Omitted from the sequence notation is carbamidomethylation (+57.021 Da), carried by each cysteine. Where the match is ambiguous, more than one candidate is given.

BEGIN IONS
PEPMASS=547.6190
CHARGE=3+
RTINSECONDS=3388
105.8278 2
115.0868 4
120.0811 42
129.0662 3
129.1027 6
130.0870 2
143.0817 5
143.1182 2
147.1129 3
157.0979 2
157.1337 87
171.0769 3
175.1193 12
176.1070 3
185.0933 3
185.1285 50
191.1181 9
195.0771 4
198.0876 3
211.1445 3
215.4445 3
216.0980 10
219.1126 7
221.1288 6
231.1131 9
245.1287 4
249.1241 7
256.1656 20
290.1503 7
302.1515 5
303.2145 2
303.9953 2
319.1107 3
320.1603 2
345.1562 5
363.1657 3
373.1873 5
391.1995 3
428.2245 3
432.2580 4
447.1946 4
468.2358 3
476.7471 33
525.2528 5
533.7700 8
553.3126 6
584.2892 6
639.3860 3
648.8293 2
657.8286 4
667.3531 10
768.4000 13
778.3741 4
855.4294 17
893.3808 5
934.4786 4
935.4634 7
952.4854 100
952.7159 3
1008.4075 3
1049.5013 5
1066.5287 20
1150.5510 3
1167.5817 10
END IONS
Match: ALAAFTNPSTNSYKR
Assignment confidence: confident, 99%
PTMs: none; Molecular formula: C72H113N21O23; Calculated mass: 1639.8318 Da; Mass error: +2.0 ppm; Intensity explained: 88%; Cleavages seen: 12 of 14; Protein match: Glutamine synthetase (glnA, A0ABN0BC61); Location: 328-342; Organism: Helicobacter cinaedi; Order taken from the database: A1-L2, S12-Y13
Fragment matches: internal AA-CO 115.0868, immonium F 120.0811, internal AA 143.0817, internal PS-CO 157.0979, a2 157.1337, y1 175.1193, internal PS 185.0933, b2 185.1285, internal AF-CO 191.1181, internal TN-H2O 198.0876, internal TN 216.0980, internal AF 219.1126, internal FT-CO 221.1288, internal FT-H2O 231.1131, internal FT 249.1241, b3 256.1656, internal AAF 290.1503, internal AFT-H2O 302.1515, y2 303.2145, internal AFT 320.1603, internal FTN-H2O 345.1562, internal FTN 363.1657, internal AAFT 391.1995, y7^2 428.2245, y8-NH3^2 468.2358, y8^2 476.7471, y9-NH3^2 525.2528, y9^2 533.7700, y4 553.3126, y10^2 584.2892, y11^2 657.8286, y5 667.3531, y6 768.4000, y7 855.4294, y8-H2O 934.4786, y8-NH3 935.4634, y8 952.4854, y9-NH3 1049.5013, y9 1066.5287, y10-NH3 1150.5510, y10 1167.5817

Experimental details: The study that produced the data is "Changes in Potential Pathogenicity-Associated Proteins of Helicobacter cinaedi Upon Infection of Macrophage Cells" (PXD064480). This sample is of Helicobacter cinaedi CCUG 18818 = ATCC BAA-847 origin. enzyme=trypsin. Data acquired on Q Exactive HF.